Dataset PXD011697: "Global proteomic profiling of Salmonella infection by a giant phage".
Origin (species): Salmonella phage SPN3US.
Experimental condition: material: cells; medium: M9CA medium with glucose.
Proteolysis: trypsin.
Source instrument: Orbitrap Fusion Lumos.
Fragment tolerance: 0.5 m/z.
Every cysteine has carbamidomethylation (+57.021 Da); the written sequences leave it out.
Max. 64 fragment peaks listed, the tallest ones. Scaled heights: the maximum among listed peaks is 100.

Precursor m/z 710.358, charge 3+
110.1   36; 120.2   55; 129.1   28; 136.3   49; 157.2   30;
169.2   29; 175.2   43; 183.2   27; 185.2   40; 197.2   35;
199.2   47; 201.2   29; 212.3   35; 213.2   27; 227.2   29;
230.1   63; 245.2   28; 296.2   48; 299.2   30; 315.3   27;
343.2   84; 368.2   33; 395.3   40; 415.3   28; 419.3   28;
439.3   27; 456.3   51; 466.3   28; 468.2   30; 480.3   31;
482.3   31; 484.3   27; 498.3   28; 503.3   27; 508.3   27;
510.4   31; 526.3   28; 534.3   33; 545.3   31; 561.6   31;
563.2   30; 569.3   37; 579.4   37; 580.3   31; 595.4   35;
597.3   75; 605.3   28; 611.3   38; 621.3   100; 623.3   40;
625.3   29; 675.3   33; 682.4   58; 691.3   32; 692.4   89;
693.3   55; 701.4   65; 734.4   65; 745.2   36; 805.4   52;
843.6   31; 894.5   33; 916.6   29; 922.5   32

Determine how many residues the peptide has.
20 residues.

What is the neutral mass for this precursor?
From (m/z − 1.00728) × 3 we get 2128.052 Da.

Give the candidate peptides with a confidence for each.
DNLLLAAPNASDEALSDMLR 0.99

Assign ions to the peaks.
621.3 → y5
343.2 → b3
734.4 → y6
230.1 → b2
805.4 → y7
456.3 → b4
175.2 → y1
569.3 → b5 or y10 2+
534.3 → y4
922.5 → b9
157.2 → y1-H2O
419.3 → y3
315.3 → a3

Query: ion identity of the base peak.
The annotation at m/z 621.3 is y5, which stands for the last 5 residues (SDMLR), charge 1+.

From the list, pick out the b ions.
b2, b3, b4 and b9.